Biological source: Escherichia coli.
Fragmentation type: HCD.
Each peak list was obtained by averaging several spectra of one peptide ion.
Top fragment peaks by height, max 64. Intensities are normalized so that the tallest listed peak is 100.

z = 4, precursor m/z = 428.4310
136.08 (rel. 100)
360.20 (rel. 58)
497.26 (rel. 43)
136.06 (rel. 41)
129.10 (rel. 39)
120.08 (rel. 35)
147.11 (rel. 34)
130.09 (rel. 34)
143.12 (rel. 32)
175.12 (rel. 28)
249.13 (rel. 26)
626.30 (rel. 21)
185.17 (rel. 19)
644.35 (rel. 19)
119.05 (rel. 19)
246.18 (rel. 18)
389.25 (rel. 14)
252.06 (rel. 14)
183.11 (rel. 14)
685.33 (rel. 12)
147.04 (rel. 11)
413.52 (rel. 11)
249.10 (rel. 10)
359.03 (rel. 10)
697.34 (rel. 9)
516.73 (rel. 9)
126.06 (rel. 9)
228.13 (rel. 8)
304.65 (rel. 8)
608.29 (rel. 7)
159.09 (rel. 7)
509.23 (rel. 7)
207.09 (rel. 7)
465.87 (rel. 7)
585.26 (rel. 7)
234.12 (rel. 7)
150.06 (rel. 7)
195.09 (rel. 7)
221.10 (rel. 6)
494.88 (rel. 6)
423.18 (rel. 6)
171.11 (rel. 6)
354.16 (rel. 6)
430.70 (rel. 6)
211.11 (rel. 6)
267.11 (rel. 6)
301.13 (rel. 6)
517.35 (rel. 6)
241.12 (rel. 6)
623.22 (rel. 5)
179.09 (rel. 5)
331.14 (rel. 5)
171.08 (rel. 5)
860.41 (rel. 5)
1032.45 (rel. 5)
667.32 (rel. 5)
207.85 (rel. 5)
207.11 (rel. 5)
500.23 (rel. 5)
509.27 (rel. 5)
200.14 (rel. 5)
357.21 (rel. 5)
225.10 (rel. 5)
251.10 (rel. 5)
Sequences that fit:
1) LNFS(+79.97)HGDYAEHGQR (confident)
Molecular formula: C70H100N23O26P
Theoretical neutral mass: 1709.6947 Da
Share of listed intensity explained: 45%
Bonds covered: 9 of 13
Protein's organism: Escherichia coli
Assigned peaks: 136.08: Imm-Y; 360.20: y3; 497.26: y4; 120.08: Imm-F; 175.12: y1; 249.13: y4++; 626.30: y5; 249.10: int. EH-H2O; 697.34: y6; 516.73: y9++; 228.13: b2; 304.65: y5-H2O++; 608.29: y5-H2O; 585.26: y10++; 195.09: int. HG; 430.70: y7++; 211.11: b2-NH3; 267.11: int. EH; 860.41: y7; 1032.45: y9; 200.14: a2